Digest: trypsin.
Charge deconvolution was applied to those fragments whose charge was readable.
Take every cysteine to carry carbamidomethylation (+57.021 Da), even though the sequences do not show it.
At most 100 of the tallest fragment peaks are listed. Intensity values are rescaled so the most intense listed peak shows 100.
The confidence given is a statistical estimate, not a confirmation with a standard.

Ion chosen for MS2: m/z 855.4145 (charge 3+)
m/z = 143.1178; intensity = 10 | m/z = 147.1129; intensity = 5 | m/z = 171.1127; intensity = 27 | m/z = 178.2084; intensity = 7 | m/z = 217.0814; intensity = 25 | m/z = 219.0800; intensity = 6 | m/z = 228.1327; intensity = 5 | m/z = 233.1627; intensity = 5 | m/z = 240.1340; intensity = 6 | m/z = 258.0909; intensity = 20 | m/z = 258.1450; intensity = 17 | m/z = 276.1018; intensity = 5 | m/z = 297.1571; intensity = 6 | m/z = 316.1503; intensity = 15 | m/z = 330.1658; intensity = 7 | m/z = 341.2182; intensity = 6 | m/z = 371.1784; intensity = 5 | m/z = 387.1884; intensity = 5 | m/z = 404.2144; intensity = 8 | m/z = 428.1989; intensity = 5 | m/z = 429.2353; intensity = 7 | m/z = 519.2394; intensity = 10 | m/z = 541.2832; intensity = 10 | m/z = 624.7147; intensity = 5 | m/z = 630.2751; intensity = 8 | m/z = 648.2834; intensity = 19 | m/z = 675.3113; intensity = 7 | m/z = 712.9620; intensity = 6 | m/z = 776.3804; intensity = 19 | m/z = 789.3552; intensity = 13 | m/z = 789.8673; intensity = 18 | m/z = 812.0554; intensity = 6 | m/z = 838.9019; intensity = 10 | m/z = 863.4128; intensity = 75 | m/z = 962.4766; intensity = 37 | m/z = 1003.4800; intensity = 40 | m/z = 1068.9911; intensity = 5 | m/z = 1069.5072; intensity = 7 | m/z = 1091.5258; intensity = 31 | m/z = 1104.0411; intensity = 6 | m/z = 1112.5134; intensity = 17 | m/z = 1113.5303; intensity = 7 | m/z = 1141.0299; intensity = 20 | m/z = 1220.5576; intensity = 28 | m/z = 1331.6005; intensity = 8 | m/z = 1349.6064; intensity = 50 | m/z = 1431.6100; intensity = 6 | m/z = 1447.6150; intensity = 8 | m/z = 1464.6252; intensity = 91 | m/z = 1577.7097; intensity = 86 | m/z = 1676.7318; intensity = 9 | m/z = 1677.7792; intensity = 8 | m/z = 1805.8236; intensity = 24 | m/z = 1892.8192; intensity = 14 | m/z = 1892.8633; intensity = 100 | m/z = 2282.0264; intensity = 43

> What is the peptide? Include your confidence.
LGLGSMLSEVLDEEEVSKEDQEK [high, 99%]

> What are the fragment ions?
143.12 -> a_2 | 147.11 -> y_1 | 171.11 -> b_2 | 217.08 -> internal-SE | 219.08 -> internal-SM | 228.13 -> internal-GLG | 258.09 -> internal-GSM-H2O | 258.15 -> y_2-H2O | 276.10 -> internal-GSM | 316.15 -> internal-SEV | 330.17 -> internal-LSE | 341.22 -> b_4 | 387.19 -> y_3-NH3 | 404.21 -> y_3 | 429.24 -> internal-LSEV | 519.24 -> y_4 | 541.28 -> b_6-H2O | 630.28 -> y_5-H2O | 648.28 -> y_5 | 675.31 -> y_11^2 | 776.38 -> y_6 | 789.36 -> y_13^2 | 838.90 -> y_14^2 | 863.41 -> y_7 | 962.48 -> y_8 | 1003.48 -> y_17^2 | 1068.99 -> y_18^2 | 1091.53 -> y_9 | 1112.51 -> y_19^2 | 1141.03 -> y_20^2 | 1220.56 -> y_10 | 1331.60 -> y_11-H2O | 1349.61 -> y_11 | 1447.62 -> y_12-NH3 | 1464.63 -> y_12 | 1577.71 -> y_13 | 1805.82 -> y_15 | 1892.86 -> y_16

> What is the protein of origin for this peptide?
Transcription initiation factor TFIID subunit 1 (LOC113491941, A0A7E5V9L8, Trichoplusia ni), residues 51 to 73.

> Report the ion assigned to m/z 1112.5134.
At m/z 1112.5134 the ion is y_19^2, which denotes the last 19 residues (SMLSEVLDEEEVSKEDQEK), charge 2+.

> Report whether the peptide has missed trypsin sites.
1, on the C-terminal side of K18.